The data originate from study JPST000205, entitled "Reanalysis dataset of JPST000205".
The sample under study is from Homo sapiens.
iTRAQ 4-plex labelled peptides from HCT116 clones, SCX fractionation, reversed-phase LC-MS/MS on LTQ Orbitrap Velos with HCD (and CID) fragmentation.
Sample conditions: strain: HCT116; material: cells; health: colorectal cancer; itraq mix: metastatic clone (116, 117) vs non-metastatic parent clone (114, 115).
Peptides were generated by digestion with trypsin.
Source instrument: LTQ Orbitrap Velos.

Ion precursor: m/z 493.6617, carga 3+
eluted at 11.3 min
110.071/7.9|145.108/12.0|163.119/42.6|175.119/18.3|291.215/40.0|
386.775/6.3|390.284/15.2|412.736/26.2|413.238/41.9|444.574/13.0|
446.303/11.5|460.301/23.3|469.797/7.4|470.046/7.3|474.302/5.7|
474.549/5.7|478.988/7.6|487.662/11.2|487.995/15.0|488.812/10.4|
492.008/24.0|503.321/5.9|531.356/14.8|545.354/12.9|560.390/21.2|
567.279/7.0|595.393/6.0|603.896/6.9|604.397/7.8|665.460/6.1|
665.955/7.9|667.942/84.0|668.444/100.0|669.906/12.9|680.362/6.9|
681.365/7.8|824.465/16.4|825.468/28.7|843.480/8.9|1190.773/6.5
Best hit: (+144.10)-K(+144.10)K(+144.10)TEGLVK(+144.10)
Probability: 0.98
Not ruled out: none
Modifications: an iTRAQ 4-plex tag on the N-terminus, an iTRAQ 4-plex tag on K1, an iTRAQ 4-plex tag on K2 and an iTRAQ 4-plex tag on K8
Elemental formula: C56[13C]12H123N15[15N]4O16
Calculated mass: 1477.9679 Da
Share of listed intensity explained: 22%
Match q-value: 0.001
Protein match: Transcription intermediary factor 1-alpha (TRIM24, O15164)
Observed mass: 1477.963 Da
Order taken from the database: K1-E4
Identified fragments: 291.215 y(1), 390.284 y(2), 560.390 y(4), 460.301 b(4) 2+, 488.812 b(5) 2+, 545.354 b(6) 2+, 386.775 b(3)-H2O 2+, 487.662 precursor-H2O 3+, 487.995 precursor-H2O 3+ 13C